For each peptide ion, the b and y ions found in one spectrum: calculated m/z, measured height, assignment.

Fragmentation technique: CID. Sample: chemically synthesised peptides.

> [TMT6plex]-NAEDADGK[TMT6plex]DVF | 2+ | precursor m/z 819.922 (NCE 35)
* [344.213, 40] b1
* [415.250, 40] b2
* [544.293, 70] b3
* [630.335, 80] b8 2+
* [659.320, 370] b4
* [687.849, 999] b9 2+
* [730.357, 30] b5
* [737.440, 290] y4
* [794.461, 420] y5
* [845.384, 420] b6
* [902.405, 10] b7
* [909.488, 30] y6
* [980.525, 250] y7
* [1095.552, 60] y8
* [1224.595, 30] y9
* [1295.632, 30] y10

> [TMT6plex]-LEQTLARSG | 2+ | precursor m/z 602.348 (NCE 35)
* [302.674, 90] y6 2+
* [319.172, 40] y3
* [343.254, 250] b1
* [390.210, 50] y4
* [472.297, 490] b2
* [503.294, 110] y5
* [521.316, 999] b7 2+
* [564.832, 350] b8 2+
* [701.403, 410] b4
* [732.400, 410] y7
* [814.487, 390] b5
* [861.442, 430] y8
* [885.524, 340] b6

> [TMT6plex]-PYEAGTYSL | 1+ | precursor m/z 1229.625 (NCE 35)
* [490.286, 130] b2
* [619.329, 500] b3
* [690.366, 360] b4
* [747.387, 280] b5
* [848.435, 589] b6
* [1011.498, 719] b7
* [1098.531, 999] b8

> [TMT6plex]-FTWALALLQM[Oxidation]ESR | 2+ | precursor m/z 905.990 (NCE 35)
* [377.239, 333] b1
* [478.286, 333] b2
* [664.366, 333] b3
* [735.403, 666] b4
* [848.487, 999] b5
* [919.524, 666] b6
* [963.493, 333] y8
* [1032.608, 666] b7
* [1076.577, 333] y9
* [1145.692, 333] b8
* [1147.614, 333] y10
* [1434.741, 333] y12

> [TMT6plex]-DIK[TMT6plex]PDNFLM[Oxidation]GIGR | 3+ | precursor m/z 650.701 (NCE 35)
* [345.197, 50] b1
* [402.246, 10] y4
* [408.273, 110] b3 2+
* [458.281, 20] b2
* [514.313, 999] b5 2+
* [549.281, 10] y5
* [571.335, 50] b6 2+
* [701.411, 50] b8 2+
* [746.911, 20] y11 2+
* [774.928, 30] b9 2+
* [803.453, 60] y12 2+
* [815.539, 20] b3
* [859.981, 150] b11 2+
* [888.492, 50] b12 2+
* [923.477, 190] y8
* [1135.556, 20] y10

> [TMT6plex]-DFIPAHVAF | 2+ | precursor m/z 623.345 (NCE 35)
* [336.192, 20] y3
* [345.197, 20] b1
* [455.753, 999] b6 2+
* [473.251, 20] y4
* [492.266, 40] b2
* [505.287, 949] b7 2+
* [540.806, 769] b8 2+
* [605.350, 120] b3
* [641.341, 40] y6
* [773.440, 180] b5
* [910.498, 50] b6

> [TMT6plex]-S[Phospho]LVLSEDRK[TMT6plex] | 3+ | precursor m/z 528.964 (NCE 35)
* [266.692, 749] y2 2+
* [324.206, 999] y3 2+
* [376.276, 150] y1
* [388.727, 50] y4 2+
* [397.169, 120] b1
* [432.243, 250] y5 2+
* [488.785, 519] y6 2+
* [510.253, 100] b2
* [538.319, 120] y7 2+
* [594.861, 480] y8 2+
* [605.308, 60] b8 2+
* [609.321, 230] b3
* [647.404, 30] y3
* [722.405, 150] b4
* [938.480, 70] b6
* [1053.507, 90] b7

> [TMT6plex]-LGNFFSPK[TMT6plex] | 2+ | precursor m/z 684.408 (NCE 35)
* [343.254, 210] b1
* [376.276, 260] y1
* [400.276, 130] b2
* [473.328, 999] y2
* [513.284, 30] y7 2+
* [514.319, 310] b3
* [560.361, 390] y3
* [661.387, 410] b4
* [707.429, 380] y4
* [808.456, 440] b5
* [854.497, 300] y5
* [895.488, 619] b6
* [968.540, 130] y6
* [992.540, 30] b7
* [1025.562, 460] y7

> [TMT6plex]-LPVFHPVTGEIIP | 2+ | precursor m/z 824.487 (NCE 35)
* [510.316, 20] b7 2+
* [560.839, 10] b8 2+
* [653.871, 140] b10 2+
* [686.444, 20] b4
* [710.414, 609] b11 2+
* [766.956, 999] b12 2+
* [1019.624, 10] b7

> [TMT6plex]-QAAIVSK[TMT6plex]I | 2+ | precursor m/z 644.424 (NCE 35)
* [358.229, 599] b1
* [429.266, 460] b2
* [430.294, 110] y6 2+
* [489.360, 190] y2
* [500.303, 639] b3
* [576.392, 639] y3
* [578.876, 999] b7 2+
* [613.387, 699] b4
* [675.460, 689] y4
* [712.456, 440] b5
* [788.544, 500] y5
* [799.488, 160] b6
* [859.581, 519] y6
* [930.619, 729] y7

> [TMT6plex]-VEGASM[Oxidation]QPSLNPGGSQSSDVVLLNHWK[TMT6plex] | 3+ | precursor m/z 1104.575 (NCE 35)
* [329.239, 15] b1
* [376.276, 169] y1
* [407.232, 15] y4 2+
* [458.281, 77] b2
* [515.303, 46] b3
* [520.316, 123] y6 2+
* [562.355, 261] y2
* [586.340, 77] b4
* [619.385, 92] y8 2+
* [673.372, 108] b5
* [676.898, 15] y9 2+
* [699.414, 215] y3
* [720.414, 15] y10 2+
* [763.930, 77] y11 2+
* [813.457, 261] y4
* [820.407, 123] b6
* [827.959, 61] y12 2+
* [871.475, 92] y13 2+
* [899.986, 31] y14 2+
* [926.541, 215] y5
* [928.497, 77] y15 2+
* [948.466, 415] b7
* [977.023, 999] y16 2+
* [1034.045, 169] y17 2+
* [1039.625, 384] y6
* [1045.519, 77] b8
* [1132.551, 15] b9
* [1138.693, 169] y7
* [1182.629, 538] y20 2+
* [1237.762, 154] y8
* [1245.635, 246] b10
* [1246.658, 138] y21 2+
* [1320.176, 77] y22 2+
* [1352.789, 169] y9
* [1359.678, 784] b11
* [1363.692, 46] y23 2+
* [1375.684, 92] b25 2+
* [1399.211, 46] y24 2+
* [1427.721, 169] y25 2+
* [1439.821, 108] y10
* [1468.724, 61] b26 2+
* [1492.243, 92] y26 2+
* [1513.752, 31] b13
* [1526.853, 123] y11
* [1570.773, 31] b14
* [1741.943, 31] y13
* [1785.864, 46] b16
* [1953.039, 61] y16

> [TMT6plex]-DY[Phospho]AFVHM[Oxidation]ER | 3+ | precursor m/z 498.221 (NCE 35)
* [175.119, 160] y1
* [294.632, 719] y4 2+
* [304.162, 120] y2
* [344.166, 450] y5 2+
* [345.197, 140] b1
* [417.700, 70] y6 2+
* [451.197, 569] y3
* [453.219, 80] y7 2+
* [521.733, 440] b6 2+
* [574.733, 120] y8 2+
* [588.227, 989] b2
* [595.251, 170] b7 2+
* [659.264, 869] b3
* [687.324, 170] y5
* [806.332, 999] b4
* [834.393, 20] y6
* [905.430, 669] y7

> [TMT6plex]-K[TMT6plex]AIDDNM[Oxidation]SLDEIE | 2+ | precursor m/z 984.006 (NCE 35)
* [558.327, 50] b6 2+
* [587.428, 60] b1
* [631.844, 50] b7 2+
* [658.465, 30] b2
* [675.360, 80] b8 2+
* [731.902, 110] b9 2+
* [771.549, 70] b3
* [789.416, 749] b10 2+
* [852.366, 10] y7
* [853.937, 999] b11 2+
* [886.576, 280] b4
* [910.479, 789] b12 2+
* [966.408, 80] y8
* [1001.603, 310] b5
* [1081.435, 20] y9
* [1115.646, 40] b6
* [1262.682, 20] b7
* [1349.714, 10] b8